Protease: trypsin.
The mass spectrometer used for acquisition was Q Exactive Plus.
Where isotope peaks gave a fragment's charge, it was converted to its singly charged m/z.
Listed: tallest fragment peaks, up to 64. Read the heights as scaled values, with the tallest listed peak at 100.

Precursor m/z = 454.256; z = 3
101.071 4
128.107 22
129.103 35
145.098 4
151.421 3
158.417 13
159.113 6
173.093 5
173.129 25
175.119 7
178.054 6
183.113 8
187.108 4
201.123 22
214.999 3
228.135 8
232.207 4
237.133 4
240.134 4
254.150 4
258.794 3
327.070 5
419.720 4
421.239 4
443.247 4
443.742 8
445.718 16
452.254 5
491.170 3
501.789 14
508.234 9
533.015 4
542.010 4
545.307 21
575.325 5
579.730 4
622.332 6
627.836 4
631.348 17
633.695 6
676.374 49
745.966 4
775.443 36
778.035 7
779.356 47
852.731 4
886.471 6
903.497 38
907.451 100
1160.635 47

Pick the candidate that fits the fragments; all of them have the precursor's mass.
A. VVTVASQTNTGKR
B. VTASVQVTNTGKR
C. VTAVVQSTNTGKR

Final answer: B, VTASVQVTNTGKR. The b and y ion matches total 4 for A, 11 for B and 7 for C.

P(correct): 99%
Ion assignments: [(676.374, "y6"), (1160.635, "y11"), (903.497, "y8"), (775.443, "y7"), (173.129, "a2"), (201.123, "b2"), (545.307, "y10 2+"), (631.348, "y12 2+"), (501.789, "y9 2+"), (443.742, "y8-NH3 2+"), (183.113, "b2-H2O"), (228.135, "int. VQ"), (175.119, "y1"), (159.113, "int. SV-CO"), (886.471, "y8-NH3"), (575.325, "y5"), (173.093, "int. TA"), (452.254, "y8 2+"), (145.098, "int. TA-CO"), (187.108, "int. SV"), (101.071, "Imm-Q"), (443.247, "y8-H2O 2+"), (254.150, "b3-H2O")]